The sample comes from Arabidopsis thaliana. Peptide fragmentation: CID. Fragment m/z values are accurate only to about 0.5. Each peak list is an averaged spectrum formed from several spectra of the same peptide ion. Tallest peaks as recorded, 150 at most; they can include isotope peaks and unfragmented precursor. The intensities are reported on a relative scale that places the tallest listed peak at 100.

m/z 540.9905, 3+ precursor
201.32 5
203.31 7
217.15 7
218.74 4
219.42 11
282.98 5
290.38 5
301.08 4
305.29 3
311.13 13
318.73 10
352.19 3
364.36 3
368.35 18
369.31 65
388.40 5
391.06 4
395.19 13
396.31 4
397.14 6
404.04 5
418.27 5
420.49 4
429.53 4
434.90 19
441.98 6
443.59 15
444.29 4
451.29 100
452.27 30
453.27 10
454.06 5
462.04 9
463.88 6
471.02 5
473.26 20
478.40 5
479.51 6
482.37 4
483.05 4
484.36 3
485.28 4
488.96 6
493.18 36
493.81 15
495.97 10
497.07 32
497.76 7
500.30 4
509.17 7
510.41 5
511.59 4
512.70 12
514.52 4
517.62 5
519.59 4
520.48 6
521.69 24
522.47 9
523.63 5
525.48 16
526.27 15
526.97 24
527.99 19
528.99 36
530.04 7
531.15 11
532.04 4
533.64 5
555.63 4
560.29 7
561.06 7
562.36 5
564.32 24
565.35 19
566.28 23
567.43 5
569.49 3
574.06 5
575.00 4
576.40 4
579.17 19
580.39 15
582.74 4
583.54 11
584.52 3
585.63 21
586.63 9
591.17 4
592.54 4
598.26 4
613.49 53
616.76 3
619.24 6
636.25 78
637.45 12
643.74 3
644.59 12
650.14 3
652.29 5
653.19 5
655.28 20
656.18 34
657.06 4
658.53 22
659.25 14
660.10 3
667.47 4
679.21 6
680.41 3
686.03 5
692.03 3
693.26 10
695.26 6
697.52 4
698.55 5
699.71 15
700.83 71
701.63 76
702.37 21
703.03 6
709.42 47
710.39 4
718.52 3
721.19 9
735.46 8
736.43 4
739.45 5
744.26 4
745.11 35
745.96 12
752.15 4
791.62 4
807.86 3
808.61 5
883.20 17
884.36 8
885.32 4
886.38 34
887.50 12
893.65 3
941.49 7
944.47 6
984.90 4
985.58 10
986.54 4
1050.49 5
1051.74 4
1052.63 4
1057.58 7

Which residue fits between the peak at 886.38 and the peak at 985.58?
The spacing comes out at 99.20. That corresponds to valine (V), residue mass 99.07.

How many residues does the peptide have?
Residue count: 9.

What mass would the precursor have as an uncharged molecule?
(m/z − 1.00728) × 3 = 1619.950 Da.

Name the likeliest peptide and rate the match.
[iTRAQ8plex]-FLSSFVGQK[iTRAQ8plex] (confidence 0.99)

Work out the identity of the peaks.
y3^2 318.73
y4^2 368.35
b5^2 443.59
y1 451.29
b6^2 493.18
b7-H2O^2 512.70
b7^2 521.69
y7^2 528.99
y2 579.17
b8^2 or y8^2 585.63
y3 636.25
y3+i 637.45
b3 652.29
y4 735.46
y4+i 736.43
b5 886.38
b5+i 887.50
b6 985.58
b6+i 986.54

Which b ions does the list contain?
b3, b5, b6 and b7.

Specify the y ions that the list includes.
y1, y2, y3, y4 and y7.

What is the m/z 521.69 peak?
Ion: b7^2. m/z: 521.69. Corresponds to the first 7 residues (FLSSFVG), charge 2+.